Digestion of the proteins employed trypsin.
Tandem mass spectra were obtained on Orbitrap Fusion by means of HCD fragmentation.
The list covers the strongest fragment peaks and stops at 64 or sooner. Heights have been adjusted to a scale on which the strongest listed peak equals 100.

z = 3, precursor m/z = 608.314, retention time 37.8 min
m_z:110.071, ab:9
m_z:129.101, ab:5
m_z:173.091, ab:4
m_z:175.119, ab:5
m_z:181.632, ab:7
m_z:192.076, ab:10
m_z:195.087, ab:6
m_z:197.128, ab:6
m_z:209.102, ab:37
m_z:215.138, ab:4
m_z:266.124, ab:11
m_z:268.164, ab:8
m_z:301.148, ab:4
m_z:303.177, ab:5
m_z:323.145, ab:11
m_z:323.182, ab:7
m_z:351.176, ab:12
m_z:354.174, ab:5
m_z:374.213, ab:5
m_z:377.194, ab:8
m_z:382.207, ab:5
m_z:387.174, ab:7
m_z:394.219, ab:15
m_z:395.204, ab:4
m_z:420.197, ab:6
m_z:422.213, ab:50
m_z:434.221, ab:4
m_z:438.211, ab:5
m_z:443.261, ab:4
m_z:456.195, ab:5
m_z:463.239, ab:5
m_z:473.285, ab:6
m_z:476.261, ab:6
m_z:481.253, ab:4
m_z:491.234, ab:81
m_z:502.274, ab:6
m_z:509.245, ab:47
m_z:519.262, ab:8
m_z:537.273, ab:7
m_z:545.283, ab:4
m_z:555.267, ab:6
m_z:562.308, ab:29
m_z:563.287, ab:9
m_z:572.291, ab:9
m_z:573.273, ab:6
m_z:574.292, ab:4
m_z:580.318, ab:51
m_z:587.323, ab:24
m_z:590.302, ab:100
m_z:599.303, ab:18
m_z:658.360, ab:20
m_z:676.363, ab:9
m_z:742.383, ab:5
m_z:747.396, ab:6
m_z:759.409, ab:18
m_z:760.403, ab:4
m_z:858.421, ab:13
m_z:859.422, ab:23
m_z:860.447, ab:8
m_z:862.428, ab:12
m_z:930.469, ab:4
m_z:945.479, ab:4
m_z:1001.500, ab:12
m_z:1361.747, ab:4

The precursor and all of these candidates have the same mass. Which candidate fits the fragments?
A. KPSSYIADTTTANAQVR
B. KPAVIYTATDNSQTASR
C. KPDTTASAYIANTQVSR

The answer is A. Matched b and y ions by option: 13 for A, 1 for B and 2 for C.

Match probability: 99%
Peak assignments:
175.119  y1
374.213  b7²⁺
382.207  b4-H2O
422.213  y8-NH3²⁺
473.285  y4
481.253  y9²⁺
563.287  b5
574.292  y11²⁺
587.323  y5
658.360  y6
676.363  b6
742.383  y7-NH3
747.396  b7
759.409  y7
860.447  y8
862.428  b8
945.479  b9-H2O